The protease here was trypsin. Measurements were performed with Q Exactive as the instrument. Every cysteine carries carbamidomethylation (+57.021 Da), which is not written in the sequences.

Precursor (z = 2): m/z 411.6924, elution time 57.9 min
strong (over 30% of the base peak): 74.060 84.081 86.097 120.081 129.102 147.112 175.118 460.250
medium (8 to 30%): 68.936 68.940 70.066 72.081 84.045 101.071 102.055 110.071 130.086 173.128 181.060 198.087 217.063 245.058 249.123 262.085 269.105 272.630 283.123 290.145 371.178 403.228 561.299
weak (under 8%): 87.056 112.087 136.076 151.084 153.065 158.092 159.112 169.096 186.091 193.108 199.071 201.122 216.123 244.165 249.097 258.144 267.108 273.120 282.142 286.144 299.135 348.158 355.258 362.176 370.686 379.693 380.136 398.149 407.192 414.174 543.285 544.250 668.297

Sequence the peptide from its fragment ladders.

With m/z 411.6924 and charge 2+, the precursor has a neutral mass of 821.370 Da.

y-ion ladder, read starting at the C-terminus, from H2O plus a proton (19.018):
y1 175.118: +156.100 = R
y2 290.145: +115.027 = D
y3 403.228: +113.083 = L/I
y4 460.250: +57.022 = G
y5 561.299: +101.049 = T
Between the last y ion and the whole peptide (MH+): 261.08 = a gap that could be C(+57.02) + T, or M(+15.99) + N

From these steps alone: (261.08 Da)TGLDR. Each L may be isoleucine.

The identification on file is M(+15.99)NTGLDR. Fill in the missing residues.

M(+15.99)N accounts for the 261.08 gap (calc. 261.078).
Peptide mass: 821.370 Da (calculated).

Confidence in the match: confident
What each peak is: y1 (175.12); y2 (290.15); y3 (403.23); y4 (460.25); y5 (561.30); b2 (262.09); y1-NH3 (158.09); y2-NH3 (273.12); y5-H2O (543.29); b2-CH4SO (198.09); b2-NH3 (245.06); b3-CH4SO (299.14); parent-CH4SO^2+ (379.69); imm(T) (74.06); imm(L/I) (86.10); imm(N) (87.06); imm(R-NH3) (112.09)